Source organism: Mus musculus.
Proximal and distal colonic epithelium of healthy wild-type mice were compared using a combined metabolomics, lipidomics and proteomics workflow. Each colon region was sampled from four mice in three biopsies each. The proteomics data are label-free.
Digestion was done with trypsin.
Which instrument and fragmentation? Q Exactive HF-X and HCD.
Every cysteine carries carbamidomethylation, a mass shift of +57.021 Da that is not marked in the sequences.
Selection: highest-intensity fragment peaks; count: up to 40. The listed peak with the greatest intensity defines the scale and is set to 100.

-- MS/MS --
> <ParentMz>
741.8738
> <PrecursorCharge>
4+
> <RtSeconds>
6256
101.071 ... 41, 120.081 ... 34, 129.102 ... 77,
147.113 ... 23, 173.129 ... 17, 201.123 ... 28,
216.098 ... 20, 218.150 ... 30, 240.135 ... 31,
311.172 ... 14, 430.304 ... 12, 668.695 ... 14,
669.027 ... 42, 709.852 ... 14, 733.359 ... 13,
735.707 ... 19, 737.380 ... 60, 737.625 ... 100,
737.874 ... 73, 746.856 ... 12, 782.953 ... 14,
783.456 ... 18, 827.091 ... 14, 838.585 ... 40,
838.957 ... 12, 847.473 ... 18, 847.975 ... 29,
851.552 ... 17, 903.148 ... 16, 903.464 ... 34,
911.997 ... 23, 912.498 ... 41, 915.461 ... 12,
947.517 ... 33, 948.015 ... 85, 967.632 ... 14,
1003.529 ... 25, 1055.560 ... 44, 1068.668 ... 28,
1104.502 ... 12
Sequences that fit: {"EKDLTEVSTLKDLFGLASSEHDLSMAK": "60%"}
Measured neutral mass: 2963.466 Da
Peak annotations: 737.625 = parent-NH3++++, 129.102 = y1-H2O+, 737.874 = parent-NH3++++ M+1, 737.380 = parent-H2O++++, 120.081 = immonium F, 240.135 = b2-H2O+, 218.150 = y2+, 201.123 = y2-NH3+, 147.113 = y1+, 827.091 = y23+++, 1104.502 = y10+, 838.957 = b15++, 746.856 = y14++